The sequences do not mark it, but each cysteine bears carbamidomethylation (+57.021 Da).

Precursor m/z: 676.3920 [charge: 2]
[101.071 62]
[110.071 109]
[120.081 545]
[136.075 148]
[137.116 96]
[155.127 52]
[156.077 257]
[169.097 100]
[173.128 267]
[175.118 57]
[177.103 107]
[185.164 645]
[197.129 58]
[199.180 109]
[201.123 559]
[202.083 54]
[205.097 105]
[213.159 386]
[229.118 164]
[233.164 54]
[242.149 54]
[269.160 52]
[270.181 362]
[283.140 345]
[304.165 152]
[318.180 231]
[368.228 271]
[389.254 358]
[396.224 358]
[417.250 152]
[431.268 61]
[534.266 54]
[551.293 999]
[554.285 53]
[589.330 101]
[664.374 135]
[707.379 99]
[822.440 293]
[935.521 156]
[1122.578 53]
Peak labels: 551.293 = y5; 185.164 = a2; 201.123 = IS internal; 120.081 = F immonium; 213.159 = b2; 270.181 = b3; 389.254 = a4; 396.224 = IPAN internal; 283.140 = PAN internal; 822.440 = y8; 173.128 = IS-CO internal; 156.077 = y1; 318.180 = GFI internal; 935.521 = y9; 304.165 = VGF internal; 417.250 = b4; 664.374 = y6; 110.071 = H immonium; 177.103 = GF-CO internal; 205.097 = GF internal; 169.097 = PA internal; 534.266 = y5-NH3; 1122.578 = y11-NH3; 269.160 = y2
Peptide candidates:
1. LVGFISAIPANIH	99%
PTMs: none | Error: +2.6 ppm | Species: Homo sapiens | Residues the ladder does not order: L1-V2, S6-A7, P9-N11

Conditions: The sample was sourced from Homo sapiens. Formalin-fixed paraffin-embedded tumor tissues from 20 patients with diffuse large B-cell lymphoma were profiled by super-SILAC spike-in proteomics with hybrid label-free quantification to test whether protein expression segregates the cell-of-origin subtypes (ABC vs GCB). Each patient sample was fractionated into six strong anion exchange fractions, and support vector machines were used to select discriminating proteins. Recorded for this sample: material: formalin-fixed paraffin-embedded tumor tissue; clinical group: diffuse large B-cell lymphoma; mixed: patient tumor and super-SILAC cell line standard; extract: tryptic peptides, strong anion exchange fractionation. Fragmentation was carried out by HCD.